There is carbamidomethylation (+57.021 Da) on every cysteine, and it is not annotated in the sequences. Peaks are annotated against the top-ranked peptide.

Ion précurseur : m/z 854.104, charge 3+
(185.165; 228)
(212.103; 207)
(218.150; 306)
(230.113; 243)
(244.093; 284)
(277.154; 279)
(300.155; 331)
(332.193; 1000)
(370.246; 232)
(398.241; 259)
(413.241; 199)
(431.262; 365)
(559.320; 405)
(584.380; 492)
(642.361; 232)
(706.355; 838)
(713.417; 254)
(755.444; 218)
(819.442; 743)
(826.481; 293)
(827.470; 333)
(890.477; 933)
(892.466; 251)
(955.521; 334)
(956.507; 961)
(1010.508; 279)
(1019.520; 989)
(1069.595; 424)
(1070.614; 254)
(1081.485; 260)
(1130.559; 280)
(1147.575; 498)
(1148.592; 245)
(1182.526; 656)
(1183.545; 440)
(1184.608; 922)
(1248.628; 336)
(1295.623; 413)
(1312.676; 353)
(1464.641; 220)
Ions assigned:
m/z 218.150: y2+
m/z 332.193: y3+
m/z 431.262: y4+
m/z 559.320: y5+
m/z 706.355: y6+
m/z 819.442: y7+
m/z 890.477: y8+
m/z 1019.520: y9+
m/z 1147.575: y10+
m/z 1248.628: y11+
m/z 370.246: b3+
m/z 584.380: b5+
m/z 713.417: b6+
m/z 827.470: b7+
m/z 956.507: b8+
m/z 1069.595: b9+
m/z 1184.608: b10+
m/z 1312.676: b11+
m/z 642.361: y6-CH4SO+
m/z 755.444: y7-CH4SO+
m/z 826.481: y8-CH4SO+
m/z 955.521: y9-CH4SO+
m/z 1130.559: y10-NH3+
m/z 212.103: int. QT-H2O
m/z 230.113: int. QT
m/z 244.093: int. EN
Best match: KIQTIENELDQTQEALM(ox)QVNAK - 99%
Modifications: oxidation on M17

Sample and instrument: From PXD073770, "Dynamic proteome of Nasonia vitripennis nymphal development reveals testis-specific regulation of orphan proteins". Sample source (organism): Nasonia vitripennis. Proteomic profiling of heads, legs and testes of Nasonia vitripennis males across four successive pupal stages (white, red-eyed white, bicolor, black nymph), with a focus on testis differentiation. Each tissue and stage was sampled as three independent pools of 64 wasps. Peptides were generated by digestion with trypsin. Data were collected on Q Exactive HF.